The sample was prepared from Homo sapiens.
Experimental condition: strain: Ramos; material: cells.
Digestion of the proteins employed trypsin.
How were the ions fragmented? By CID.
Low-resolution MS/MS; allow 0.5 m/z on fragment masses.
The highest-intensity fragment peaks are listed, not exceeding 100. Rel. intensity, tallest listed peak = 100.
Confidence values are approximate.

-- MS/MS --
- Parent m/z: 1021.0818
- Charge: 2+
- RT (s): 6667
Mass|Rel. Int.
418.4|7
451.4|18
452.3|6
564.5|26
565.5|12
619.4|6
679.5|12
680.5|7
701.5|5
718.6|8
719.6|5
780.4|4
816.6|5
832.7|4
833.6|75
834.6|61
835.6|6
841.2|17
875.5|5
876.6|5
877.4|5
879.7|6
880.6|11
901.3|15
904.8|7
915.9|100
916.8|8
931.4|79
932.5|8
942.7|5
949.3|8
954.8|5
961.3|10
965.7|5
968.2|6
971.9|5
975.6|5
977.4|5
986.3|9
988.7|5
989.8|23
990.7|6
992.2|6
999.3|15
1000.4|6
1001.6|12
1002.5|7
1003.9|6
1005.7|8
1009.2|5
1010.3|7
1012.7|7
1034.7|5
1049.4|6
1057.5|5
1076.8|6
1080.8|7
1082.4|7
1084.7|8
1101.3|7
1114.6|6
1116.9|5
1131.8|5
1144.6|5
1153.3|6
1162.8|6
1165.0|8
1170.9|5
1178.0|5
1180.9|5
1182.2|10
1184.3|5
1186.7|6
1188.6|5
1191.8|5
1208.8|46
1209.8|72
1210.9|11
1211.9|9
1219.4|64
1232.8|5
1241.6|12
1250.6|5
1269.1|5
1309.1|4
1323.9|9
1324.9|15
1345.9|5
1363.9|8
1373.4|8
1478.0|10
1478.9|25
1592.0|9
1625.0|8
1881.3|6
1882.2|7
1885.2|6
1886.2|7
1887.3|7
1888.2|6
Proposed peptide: [TMTpro]-LNSVDPTMSIDLK[TMTpro] (0.99)
Chemical formula: C77[13C]14H155N17[15N]4O28S; Explained intensity: 24%; Cleavages seen: 8 of 12; Organism: Homo sapiens; Measured neutral mass: 2040.149 Da; Stretches of unproven order: N2-S3, P6-M8, S9-I10
Peak identities:
451.4  y1
564.5  y2
679.5  y3
879.7  y5
1208.8  y8
1323.9  y9
418.4  b1
619.4  b3
718.6  b4
833.6  b5
1162.8  b8
1478.0  b11
1191.8  y8-NH3
701.5  b4-NH3
816.6  b5-NH3
1144.6  b8-H2O
1232.8  b9-NH3
1345.9  b10-NH3
452.3  y1 M+1
565.5  y2 M+1
680.5  y3 M+1
719.6  b4 M+1